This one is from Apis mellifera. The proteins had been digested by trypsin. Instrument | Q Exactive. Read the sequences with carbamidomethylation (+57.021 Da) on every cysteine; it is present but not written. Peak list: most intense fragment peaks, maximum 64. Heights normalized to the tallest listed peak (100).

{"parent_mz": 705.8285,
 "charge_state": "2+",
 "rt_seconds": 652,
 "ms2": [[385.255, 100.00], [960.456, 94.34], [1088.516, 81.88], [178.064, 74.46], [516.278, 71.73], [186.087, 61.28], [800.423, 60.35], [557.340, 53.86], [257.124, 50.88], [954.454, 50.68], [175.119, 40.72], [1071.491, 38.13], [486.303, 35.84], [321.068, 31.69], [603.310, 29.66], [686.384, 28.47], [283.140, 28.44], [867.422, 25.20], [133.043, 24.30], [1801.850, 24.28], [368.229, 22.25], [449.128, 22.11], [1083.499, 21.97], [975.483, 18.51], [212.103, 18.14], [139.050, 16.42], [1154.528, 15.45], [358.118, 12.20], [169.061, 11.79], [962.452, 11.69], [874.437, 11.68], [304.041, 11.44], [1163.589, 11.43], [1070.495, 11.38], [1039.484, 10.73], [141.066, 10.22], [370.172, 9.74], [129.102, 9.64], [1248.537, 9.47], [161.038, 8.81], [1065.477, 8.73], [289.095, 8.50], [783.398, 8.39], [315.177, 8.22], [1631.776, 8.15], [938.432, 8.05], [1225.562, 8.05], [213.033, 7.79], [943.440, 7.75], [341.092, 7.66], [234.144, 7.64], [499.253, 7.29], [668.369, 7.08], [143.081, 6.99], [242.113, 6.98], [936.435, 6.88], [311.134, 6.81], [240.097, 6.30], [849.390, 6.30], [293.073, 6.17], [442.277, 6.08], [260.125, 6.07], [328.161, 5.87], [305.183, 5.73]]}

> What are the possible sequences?
ANAAESYTSPNASK
Match confidence: 0.99
Also possible: none

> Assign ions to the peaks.
234.144 (y2), 305.183 (y3), 516.278 (y5), 603.310 (y6), 867.422 (y8), 954.454 (y9), 1083.499 (y10), 1154.528 (y11), 1225.562 (y12), 186.087 (b2), 257.124 (b3), 328.161 (b4), 129.102 (y1-H2O), 499.253 (y5-NH3), 936.435 (y9-H2O), 1065.477 (y10-H2O), 169.061 (b2-NH3), 240.097 (b3-NH3), 311.134 (b4-NH3), 283.140 (int PNA), 370.172 (int SPNA)
Likely co-fragmented peptide: CCQCNEATPIR/2 at m/z 704.79, with 175.119 (y1), 321.068 (b2), 385.255 (y3), 449.128 (b3), 486.303 (y4), 557.340 (y5), 686.384 (y6), 800.423 (y7), 960.456 (y8), 1088.516 (y9)